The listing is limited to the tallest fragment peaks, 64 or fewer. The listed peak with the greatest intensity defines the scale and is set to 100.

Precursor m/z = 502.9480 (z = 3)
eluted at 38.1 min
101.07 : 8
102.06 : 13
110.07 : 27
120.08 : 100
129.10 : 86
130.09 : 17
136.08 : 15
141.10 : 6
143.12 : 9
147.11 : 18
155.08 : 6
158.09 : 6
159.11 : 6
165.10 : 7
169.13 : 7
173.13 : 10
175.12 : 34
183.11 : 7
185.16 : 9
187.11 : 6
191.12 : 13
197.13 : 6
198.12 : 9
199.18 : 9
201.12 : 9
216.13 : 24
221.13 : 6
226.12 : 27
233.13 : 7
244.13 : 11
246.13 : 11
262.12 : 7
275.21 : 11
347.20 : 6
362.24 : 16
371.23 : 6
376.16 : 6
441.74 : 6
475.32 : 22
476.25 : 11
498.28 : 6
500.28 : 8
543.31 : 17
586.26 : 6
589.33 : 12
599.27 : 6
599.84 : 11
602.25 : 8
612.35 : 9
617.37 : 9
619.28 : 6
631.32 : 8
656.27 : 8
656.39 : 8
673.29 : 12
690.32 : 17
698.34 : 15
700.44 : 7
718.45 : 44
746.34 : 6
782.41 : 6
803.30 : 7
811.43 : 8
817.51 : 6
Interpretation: DKNFNAVGSVLSKK - almost certain
Precursor error: +1.3 ppm
Bonds covered: 8 of 13
From protein: Vacuolar protein sorting-associated protein 33A (VPS33A, Q96AX1)
Precursor neutral mass: 1505.822 Da
Fragment matches:
y_1 147.11
y_2 275.21
y_3 362.24
y_4 475.32
y_7 718.45
y_8 817.51
b_2 244.13
b_5 619.28
b_6 690.32
y_1-H2O 129.10
y_1-NH3 130.09
y_7-H2O 700.44
b_2-H2O 226.12
b_5-NH3 602.25
b_6-NH3 673.29
a_2 216.13
Imm-F 120.08

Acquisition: The origin of the sample is Homo sapiens. Sample conditions: material: fibroblast cells; treatment: interleukin 1-beta; extract: nuclear protein fraction; method: data-dependent LC-MS/MS, Q Exactive, label-free. The sample was digested using trypsin. Acquired with HCD fragmentation.